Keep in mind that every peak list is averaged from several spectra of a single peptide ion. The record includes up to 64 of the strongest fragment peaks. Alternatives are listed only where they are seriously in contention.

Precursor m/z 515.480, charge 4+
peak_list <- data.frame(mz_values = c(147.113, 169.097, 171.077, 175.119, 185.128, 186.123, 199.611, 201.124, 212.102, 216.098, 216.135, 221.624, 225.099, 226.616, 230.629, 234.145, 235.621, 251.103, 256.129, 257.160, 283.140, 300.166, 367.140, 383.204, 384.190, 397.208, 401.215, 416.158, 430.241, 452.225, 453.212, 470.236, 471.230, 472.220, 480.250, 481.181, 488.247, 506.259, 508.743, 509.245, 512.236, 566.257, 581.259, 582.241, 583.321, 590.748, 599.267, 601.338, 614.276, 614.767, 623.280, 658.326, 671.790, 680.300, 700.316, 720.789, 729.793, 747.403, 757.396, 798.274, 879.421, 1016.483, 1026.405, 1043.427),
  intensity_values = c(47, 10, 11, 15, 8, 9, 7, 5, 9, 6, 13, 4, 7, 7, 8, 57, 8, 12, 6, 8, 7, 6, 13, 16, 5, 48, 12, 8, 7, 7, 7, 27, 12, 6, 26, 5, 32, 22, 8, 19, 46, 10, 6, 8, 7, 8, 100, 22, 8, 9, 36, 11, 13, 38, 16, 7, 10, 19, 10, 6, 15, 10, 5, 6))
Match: KGNTSLYDHN(deam)NNTSDYSK (confidence 70%) or KGNTSLYDHNN(deam)NTSDYSK (confidence 25%)
Protein's organism: Escherichia coli
Fragment assignments, assuming the first: 147.113 = y1, 169.097 = b2-NH3, 186.123 = b2, 201.124 = int(SL), 216.098 = int(NT), 216.135 = y2-H2O, 234.145 = y2, 235.621 = b5-H2O++, 251.103 = int(YS), 283.140 = b3-NH3, 300.166 = b3, 367.140 = int(HN(deam)N), 383.204 = b4-H2O, 384.190 = b4-NH3, 397.208 = y3, 401.215 = b4, 416.158 = int(YDH), 470.236 = b5-H2O, 481.181 = int(HN(deam)NN), 488.247 = b5, 508.743 = b9++, 512.236 = y4, 566.257 = b10++, 581.259 = y5-H2O, 582.241 = y5-NH3, 583.321 = b6-H2O, 590.748 = y10++, 599.267 = y5, 614.276 = b11-H2O++, 614.767 = b11-NH3++, 623.280 = b11++, 671.790 = b12-NH3++, 680.300 = b12++, 700.316 = y6, 720.789 = y12-H2O++, 729.793 = y12++, 879.421 = b8, 1016.483 = b9, 1026.405 = y9-NH3, 1043.427 = y9

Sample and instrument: Sample: Escherichia coli. Dissociation method: HCD.